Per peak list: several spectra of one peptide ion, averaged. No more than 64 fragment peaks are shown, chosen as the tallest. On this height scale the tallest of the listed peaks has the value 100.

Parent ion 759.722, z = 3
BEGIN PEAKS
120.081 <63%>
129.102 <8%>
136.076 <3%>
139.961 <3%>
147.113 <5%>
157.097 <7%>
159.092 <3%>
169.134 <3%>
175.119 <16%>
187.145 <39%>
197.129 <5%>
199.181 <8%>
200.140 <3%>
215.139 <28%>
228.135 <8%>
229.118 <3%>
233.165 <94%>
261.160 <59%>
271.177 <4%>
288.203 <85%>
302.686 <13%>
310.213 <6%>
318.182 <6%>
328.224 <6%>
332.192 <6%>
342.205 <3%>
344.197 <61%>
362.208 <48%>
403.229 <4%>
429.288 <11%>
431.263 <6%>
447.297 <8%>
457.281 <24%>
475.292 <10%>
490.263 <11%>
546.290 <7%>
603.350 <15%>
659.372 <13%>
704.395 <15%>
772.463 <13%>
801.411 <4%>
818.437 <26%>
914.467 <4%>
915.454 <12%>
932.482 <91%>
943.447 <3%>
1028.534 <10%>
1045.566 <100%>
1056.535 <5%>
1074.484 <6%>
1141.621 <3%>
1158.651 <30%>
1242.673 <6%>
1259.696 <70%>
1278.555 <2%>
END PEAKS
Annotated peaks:
147.113 → y1 +K
261.160 → y2 +N
332.192 → y3 +A
431.263 → y4 +V
546.290 → y5 +D
659.372 → y6 +L
772.463 → y7 +L
157.097 → b2 +VG
228.135 → b3 +A
1074.484 → b11
1278.555 → b13 +FG
915.454 → b18-NH3²⁺
129.102 → a2
200.140 → a3
342.205 → LLD internal
120.081 → imm F
Suggested sequence: VGAAFTHSTSDFGNILLDVANK 99%
Modifications: none
Share of listed intensity explained: 20%

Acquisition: Origin (species): Escherichia coli. The experiment used HCD for fragmentation.